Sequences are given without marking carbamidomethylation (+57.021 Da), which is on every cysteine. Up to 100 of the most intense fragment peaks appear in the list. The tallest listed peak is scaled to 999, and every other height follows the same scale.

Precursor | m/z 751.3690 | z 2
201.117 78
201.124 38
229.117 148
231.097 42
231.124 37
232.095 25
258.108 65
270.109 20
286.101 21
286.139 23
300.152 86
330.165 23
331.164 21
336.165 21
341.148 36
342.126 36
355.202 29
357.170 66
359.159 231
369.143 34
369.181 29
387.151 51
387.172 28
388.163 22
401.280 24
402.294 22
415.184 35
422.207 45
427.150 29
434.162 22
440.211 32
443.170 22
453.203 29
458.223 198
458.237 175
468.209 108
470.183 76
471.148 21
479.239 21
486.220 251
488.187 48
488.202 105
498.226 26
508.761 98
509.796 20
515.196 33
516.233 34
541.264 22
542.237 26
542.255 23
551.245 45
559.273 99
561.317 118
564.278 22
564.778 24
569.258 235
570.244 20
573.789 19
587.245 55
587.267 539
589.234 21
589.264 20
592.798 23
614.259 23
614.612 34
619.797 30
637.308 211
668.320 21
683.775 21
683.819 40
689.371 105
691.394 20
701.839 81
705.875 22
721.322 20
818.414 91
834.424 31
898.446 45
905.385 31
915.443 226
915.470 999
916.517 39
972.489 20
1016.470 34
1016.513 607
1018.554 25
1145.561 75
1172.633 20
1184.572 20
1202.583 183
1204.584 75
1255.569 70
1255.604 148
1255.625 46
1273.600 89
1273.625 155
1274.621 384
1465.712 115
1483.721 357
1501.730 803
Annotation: 401.280 (y3) | 561.317 (y4) | 689.371 (y5) | 818.414 (y6) | 915.470 (y7) | 458.237 (y7 2+) | 1016.513 (y8) | 508.761 (y8 2+) | 1145.561 (y9) | 1202.583 (y10) | 1273.625 (y11) | 637.308 (y11 2+) | 701.839 (y12 2+) | 229.117 (b2) | 300.152 (b3) | 357.170 (b4) | 486.220 (b5) | 587.267 (b6) | 898.446 (y7-NH3) | 564.278 (y9-H2O 2+) | 564.778 (y9-NH3 2+) | 1184.572 (y10-H2O) | 592.798 (y10-H2O 2+) | 1255.604 (y11-H2O) | 468.209 (b5-H2O) | 569.258 (b6-H2O) | 201.124 (a2) | 458.223 (a5) | 559.273 (a6) | 1501.730 (p) | 231.097 (int ET) | 258.108 (int EQ) | 387.151 (int EAGE)
Proposed peptide: VEAGETPEQCLIR
Assignment confidence: 0.99
Not ruled out: none
Chemical formula: C62H104N18O23S; Error: -0.5 ppm; Cleavages seen: 10 of 12; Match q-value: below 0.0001; Protein match: 8-oxo-dGTP diphosphatase (CCNA_00876, A0A0H3C810); Protein positions: 42-54; Organism: Caulobacter vibrioides; Precursor neutral mass: 1500.723 Da

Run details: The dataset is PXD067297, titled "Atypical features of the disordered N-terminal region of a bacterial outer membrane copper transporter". Organism of origin: Caulobacter vibrioides NA1000. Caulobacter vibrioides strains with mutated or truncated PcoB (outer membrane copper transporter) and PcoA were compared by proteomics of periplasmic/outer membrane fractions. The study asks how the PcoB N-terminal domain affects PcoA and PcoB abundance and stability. Experimental condition: strain: NA1000; medium: PYE. The digest was prepared with trypsin. Acquired on timsTOF Pro.